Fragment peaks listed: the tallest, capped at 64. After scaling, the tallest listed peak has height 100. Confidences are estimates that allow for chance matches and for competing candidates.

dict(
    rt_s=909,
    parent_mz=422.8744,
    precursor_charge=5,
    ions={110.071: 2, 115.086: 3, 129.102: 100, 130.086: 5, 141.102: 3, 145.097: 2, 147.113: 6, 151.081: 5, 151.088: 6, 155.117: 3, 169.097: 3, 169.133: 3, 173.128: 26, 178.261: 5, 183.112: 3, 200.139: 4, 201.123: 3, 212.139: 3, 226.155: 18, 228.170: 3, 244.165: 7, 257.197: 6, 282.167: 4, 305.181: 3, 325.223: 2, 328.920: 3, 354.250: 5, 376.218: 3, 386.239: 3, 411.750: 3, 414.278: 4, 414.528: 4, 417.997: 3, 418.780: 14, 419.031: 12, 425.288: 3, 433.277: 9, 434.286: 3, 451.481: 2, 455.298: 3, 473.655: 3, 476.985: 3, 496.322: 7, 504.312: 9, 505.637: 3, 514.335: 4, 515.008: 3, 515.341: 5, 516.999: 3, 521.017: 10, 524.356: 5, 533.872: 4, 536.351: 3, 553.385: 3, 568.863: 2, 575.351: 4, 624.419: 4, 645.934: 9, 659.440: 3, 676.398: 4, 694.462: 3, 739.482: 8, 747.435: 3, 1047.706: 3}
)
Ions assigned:
- y1-H2O, 129.102
- y1-NH3, 130.086
- y4^3, 145.097
- y1, 147.113
- a2, 173.128
- b2-H2O, 183.112
- b2, 201.123
- y2-H2O, 257.197
- y9^3, 282.167
- y4, 433.277
- y5, 504.312
- b15^3, 536.351
- y6, 575.351
- y7, 676.398
- y8, 747.435
Candidate sequences:
1) SIKKTPKKVKKPATAAGTKK - 0.90
Mods: none; Formula: C95H176N28O25; Calculated mass: 2109.3361 Da; Precursor mass error: -0.2 ppm; Matched intensity: 46%; Protein: Histone H1.3 (H1-3, P16402); Protein positions: 151-170; Protein's organism: Homo sapiens; Order taken from the database: S1-I2, K3-K11, G17-K19
Probably mixed in: KAAKPKVVKPKKAAPK (4+, m/z 423.04): b2 200.139, y2 244.165, y4 386.239, b5 496.322, y5 514.335, b6 624.419, y7 739.482, b10 1047.706

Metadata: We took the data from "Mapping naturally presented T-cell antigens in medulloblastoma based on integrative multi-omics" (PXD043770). organism=Homo sapiens. Sample conditions: material: brain tumor tissue; clinical group: medulloblastoma; extract: HLA class II immunoprecipitation (Tü39 and L243). The peptides were not produced by a protease digestion step. Recorded with HCD fragmentation (instrument: Orbitrap Fusion Lumos).